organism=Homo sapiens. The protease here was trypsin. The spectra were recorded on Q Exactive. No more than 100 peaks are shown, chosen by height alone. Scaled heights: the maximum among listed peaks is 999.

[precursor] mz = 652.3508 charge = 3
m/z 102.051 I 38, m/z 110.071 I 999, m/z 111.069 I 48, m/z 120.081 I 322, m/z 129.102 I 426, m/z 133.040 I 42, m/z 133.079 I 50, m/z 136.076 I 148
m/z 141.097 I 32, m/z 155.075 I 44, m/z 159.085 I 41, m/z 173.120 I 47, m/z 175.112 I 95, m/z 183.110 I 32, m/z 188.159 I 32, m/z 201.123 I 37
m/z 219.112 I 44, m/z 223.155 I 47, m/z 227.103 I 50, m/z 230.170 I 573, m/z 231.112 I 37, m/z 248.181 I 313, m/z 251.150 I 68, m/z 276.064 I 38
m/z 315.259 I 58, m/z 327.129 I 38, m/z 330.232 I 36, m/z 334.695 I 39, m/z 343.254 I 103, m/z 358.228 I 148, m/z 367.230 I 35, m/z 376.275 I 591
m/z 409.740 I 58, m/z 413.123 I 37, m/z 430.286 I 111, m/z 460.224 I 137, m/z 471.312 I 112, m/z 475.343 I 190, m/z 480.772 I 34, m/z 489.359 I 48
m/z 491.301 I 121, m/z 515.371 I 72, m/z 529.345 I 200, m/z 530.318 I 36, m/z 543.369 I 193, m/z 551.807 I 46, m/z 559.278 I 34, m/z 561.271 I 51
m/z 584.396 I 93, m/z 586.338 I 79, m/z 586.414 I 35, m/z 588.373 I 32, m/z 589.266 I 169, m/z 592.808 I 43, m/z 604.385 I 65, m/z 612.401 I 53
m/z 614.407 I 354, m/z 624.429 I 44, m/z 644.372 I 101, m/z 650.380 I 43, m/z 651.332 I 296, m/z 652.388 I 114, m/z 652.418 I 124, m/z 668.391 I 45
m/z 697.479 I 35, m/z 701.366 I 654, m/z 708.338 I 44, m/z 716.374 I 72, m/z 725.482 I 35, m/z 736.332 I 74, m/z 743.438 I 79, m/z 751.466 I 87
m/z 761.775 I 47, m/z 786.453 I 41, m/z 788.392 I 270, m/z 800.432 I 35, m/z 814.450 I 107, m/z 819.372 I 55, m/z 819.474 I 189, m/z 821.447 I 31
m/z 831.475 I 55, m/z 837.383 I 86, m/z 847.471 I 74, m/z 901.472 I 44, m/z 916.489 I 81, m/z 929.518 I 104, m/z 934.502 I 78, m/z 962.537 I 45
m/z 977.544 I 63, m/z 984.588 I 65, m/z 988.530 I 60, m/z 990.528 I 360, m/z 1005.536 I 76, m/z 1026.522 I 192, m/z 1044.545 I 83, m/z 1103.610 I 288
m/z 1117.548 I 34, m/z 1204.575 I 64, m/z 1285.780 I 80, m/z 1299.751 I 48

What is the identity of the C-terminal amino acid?
Arginine [R].

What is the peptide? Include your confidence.
(tmt)-LSLAHC(cam)DWVDGLALR
Chance of being right: 0.99

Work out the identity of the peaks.
110.071 immonium H, 230.170 whole tag, 315.259 a1, 343.254 b1, 367.230 b5-H2O++, 413.123 internal HC(cam)D, 430.286 b2, 515.371 a3, 529.345 y5, 543.369 b3, 586.414 a4, 614.407 b4, 644.372 y6, 743.438 y7, 751.466 b5, 929.518 y8, 1026.522 b7, 1044.545 y9, 1204.575 y10

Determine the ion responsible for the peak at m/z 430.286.
At m/z 430.286: b2, corresponding to the first 2 residues (LS), charge 1+.

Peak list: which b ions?
b1, b2, b3, b4, b5 and b7.

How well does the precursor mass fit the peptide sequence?
Using the theoretical m/z of 652.3505, one obtains an error of +0.4 ppm.